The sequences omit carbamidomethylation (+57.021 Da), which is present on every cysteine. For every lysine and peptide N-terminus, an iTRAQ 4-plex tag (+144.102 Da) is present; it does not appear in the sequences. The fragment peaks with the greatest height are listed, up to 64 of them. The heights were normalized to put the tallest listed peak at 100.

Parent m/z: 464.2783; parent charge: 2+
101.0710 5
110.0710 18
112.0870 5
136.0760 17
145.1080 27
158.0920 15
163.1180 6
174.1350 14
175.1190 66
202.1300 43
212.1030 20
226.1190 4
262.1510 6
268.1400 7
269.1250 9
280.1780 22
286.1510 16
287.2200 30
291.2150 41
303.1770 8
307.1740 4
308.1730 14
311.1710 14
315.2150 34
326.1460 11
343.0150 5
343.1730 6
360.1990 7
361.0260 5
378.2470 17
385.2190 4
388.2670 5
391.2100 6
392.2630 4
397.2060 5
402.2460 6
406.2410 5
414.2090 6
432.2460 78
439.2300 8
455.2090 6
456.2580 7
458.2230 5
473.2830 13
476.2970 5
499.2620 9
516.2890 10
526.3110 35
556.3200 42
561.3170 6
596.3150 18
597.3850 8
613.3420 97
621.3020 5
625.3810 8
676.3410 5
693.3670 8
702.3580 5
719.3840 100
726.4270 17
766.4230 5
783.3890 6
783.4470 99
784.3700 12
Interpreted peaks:
  175.1190 y1 +R
  303.1770 y2 +Q
  402.2460 y3 +V
  516.2890 y4 +N
  613.3420 y5 +P
  307.1740 y5^2
  726.4270 y6 +L
  202.1300 b1 +G
  315.2150 b2 +L
  526.3110 b4 +PN
  625.3810 b5 +V
  158.0920 y1-17
  286.1510 y2-17
  385.2190 y3-17
  499.2620 y4-17
  596.3150 y5-17
  174.1350 a1
  287.2200 a2
  597.3850 a5
  311.1710 internal PNV
  439.2300 internal PNVQ
  101.0710 imm. Q
  112.0870 imm. R-17
  145.1080 cleaved tag
Match: GLPNVQR (near certain, 99%)
Mods: only the fixed ones | Elemental formula: C37[13C]3H70N13[15N]O11 | Monoisotopic mass: 926.5419 Da | Precursor mass error: +0.1 ppm | Intensity explained: 43% | Bond coverage: 6 of 6 | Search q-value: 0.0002 | Protein: Isocitrate dehydrogenase [NADP] cytoplasmic (Idh1, O88844) | Taxon: Mus musculus | Stretches of unproven order: none

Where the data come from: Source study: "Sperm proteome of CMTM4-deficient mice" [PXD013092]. The sample analysed here came from Mus musculus. Experimental condition: material: sperm; itraq mix: Cmtm4 knockout and wild type. The digestion used trypsin. MS instrument: Q Exactive.